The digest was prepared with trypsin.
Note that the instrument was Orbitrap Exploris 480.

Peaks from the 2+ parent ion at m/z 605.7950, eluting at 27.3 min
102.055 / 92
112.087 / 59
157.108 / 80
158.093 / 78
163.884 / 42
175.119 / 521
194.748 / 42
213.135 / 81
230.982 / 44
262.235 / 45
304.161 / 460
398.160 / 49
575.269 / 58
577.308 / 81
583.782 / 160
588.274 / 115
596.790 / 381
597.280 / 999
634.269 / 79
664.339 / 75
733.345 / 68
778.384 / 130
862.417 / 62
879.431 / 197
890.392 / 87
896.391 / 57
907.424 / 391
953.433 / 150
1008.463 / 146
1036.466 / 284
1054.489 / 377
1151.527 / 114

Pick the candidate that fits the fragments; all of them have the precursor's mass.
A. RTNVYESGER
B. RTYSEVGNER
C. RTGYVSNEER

Answer C: RTGYVSNEER. The b and y ion matches total 6 for A, 6 for B and 10 for C.

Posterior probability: 0.99
Ion assignments:
175.119 → y1
304.161 → y2
733.345 → y6
953.433 → y8
1054.489 → y9
577.308 → b5
664.339 → b6
778.384 → b7
907.424 → b8
1036.466 → b9
157.108 → y1-H2O
158.093 → y1-NH3
890.392 → b8-NH3
879.431 → a8
596.790 → parent-H2O++
597.280 → parent-NH3++
102.055 → imm. E
112.087 → imm. R-NH3